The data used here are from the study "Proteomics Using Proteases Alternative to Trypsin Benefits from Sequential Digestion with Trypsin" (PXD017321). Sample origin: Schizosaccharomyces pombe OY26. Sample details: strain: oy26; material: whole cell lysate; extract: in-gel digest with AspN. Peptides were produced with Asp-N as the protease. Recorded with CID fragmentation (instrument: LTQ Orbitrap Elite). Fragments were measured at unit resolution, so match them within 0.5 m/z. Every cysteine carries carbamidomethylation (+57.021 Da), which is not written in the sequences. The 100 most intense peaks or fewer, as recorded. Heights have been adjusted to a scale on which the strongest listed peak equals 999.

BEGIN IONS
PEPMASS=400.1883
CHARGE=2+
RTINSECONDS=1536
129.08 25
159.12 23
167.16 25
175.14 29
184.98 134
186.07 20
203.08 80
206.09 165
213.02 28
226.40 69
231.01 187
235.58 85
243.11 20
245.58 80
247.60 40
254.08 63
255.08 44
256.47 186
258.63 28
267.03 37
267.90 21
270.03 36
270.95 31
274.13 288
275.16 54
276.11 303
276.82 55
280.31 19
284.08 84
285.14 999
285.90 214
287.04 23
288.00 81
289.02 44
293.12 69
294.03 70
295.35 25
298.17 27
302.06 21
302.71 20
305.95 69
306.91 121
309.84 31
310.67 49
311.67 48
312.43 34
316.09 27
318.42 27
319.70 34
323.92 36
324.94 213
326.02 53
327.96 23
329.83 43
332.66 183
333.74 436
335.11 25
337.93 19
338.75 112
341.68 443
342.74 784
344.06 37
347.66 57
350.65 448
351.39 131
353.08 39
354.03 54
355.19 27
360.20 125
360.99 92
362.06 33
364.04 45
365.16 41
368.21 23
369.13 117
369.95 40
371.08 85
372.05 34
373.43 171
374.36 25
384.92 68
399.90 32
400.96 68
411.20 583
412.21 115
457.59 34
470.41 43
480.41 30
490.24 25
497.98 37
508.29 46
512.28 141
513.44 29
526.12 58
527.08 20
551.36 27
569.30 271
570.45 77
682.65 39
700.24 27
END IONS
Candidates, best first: {"DDGTHRV": "confident, 99%"}
Mods: none; Mass error: +0.0 ppm; Matched intensity: 43%; Backbone bonds with an ion: 6 of 6; Protein: Uba3-binding protein but2 (but2, P87167); Residues: 130-136; Organism: Schizosaccharomyces pombe; Precursor neutral mass: 798.362 Da
Peak assignments: 285.14 -> y5^2, 342.74 -> y6^2, 411.20 -> y3, 341.68 -> b6^2, 274.13 -> y2, 569.30 -> y5, 231.01 -> b2, 512.28 -> y4, 412.21 -> y3+i, 371.08 -> b4-H2O, 288.00 -> b3, 203.08 -> a2, 570.45 -> y5+i, 526.12 -> b5, 270.03 -> b3-H2O, 513.44 -> y4+i, 213.02 -> b2-H2O, 527.08 -> b5+i